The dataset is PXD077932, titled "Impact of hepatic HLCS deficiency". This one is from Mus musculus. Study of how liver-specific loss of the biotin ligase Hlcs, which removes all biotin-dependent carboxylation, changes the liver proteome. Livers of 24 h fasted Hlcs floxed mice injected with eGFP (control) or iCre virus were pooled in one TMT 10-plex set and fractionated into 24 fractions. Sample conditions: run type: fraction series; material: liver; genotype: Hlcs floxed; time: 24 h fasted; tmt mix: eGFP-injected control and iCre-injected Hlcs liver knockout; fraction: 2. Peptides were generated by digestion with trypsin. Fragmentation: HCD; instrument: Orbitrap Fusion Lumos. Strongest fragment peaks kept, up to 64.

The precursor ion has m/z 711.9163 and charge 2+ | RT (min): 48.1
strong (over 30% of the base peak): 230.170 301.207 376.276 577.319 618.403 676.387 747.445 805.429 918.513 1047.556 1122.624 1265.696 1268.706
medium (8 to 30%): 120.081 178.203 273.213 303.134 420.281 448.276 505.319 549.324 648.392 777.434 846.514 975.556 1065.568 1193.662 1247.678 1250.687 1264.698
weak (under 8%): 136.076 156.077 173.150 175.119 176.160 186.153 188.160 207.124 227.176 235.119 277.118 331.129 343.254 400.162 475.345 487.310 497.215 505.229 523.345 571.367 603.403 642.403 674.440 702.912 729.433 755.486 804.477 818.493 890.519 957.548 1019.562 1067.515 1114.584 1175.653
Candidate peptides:
- (+229.16)-AFEVELEK(+229.16) | 0.99
Mods: a TMT 6/10/11-plex tag on the N-terminus and a TMT 6/10/11-plex tag on K8; Calculated mass: 1421.8172 Da; Intensity explained: 70%; Protein match: Bile salt export pump (Abcb11, Q9QY30); Residues: 962-969; Species: Mus musculus; Precursor neutral mass: 1421.818 Da
Fragment annotation: [(230.170, "tag ion"), (805.429, "b5"), (577.319, "b3"), (376.276, "y1"), (301.207, "b1"), (1122.624, "y7"), (747.445, "y4"), (618.403, "y3"), (676.387, "b4"), (918.513, "b6"), (1047.556, "b7"), (846.514, "y5"), (448.276, "b2"), (273.213, "a1"), (505.319, "y2"), (975.556, "y6"), (549.324, "a3"), (120.081, "F immonium"), (777.434, "a5"), (420.281, "a2"), (648.392, "a4"), (702.912, "prec-18^2+"), (729.433, "y4-18"), (957.548, "y6-18"), (890.519, "a6"), (277.118, "int. FE"), (1019.562, "a7"), (487.310, "y2-18"), (505.229, "int. FEVE")]